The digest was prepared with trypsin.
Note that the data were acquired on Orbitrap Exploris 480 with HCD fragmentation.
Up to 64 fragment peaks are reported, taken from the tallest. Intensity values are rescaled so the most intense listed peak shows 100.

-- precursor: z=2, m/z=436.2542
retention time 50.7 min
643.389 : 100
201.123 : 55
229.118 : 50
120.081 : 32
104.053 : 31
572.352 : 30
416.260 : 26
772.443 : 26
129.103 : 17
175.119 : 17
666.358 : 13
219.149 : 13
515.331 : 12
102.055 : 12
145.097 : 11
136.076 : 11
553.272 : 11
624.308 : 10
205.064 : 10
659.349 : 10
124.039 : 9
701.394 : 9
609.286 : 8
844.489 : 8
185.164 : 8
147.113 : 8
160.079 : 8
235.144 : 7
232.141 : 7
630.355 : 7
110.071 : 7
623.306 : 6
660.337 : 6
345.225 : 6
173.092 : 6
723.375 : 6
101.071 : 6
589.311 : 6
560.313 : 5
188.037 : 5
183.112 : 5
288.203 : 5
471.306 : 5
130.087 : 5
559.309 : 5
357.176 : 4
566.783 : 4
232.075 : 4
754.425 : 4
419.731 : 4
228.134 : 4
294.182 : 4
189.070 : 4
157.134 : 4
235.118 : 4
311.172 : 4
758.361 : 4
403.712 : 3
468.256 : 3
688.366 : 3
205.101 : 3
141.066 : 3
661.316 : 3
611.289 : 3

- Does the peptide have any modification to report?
  Modifications to report: none.

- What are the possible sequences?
  VEAGVAIGR
Confidence in the match: 99%
Alternative assignments: none found

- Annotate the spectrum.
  {"y1": 175.119, "y2": 232.141, "y3": 345.225, "y4": 416.260, "y5": 515.331, "y6": 572.352, "y7": 643.389, "b2": 229.118, "b4": 357.176, "y8-H2O": 754.425, "a2": 201.123, "internal AGV": 228.134, "immonium E": 102.055}

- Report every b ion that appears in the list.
  b2 and b4.

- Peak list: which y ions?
  y1, y2, y3, y4, y5, y6 and y7.

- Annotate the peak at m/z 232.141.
  The signal at m/z 232.141 is annotated y2: the last 2 residues (GR), charge 1+.

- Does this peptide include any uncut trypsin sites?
  No missed cleavages.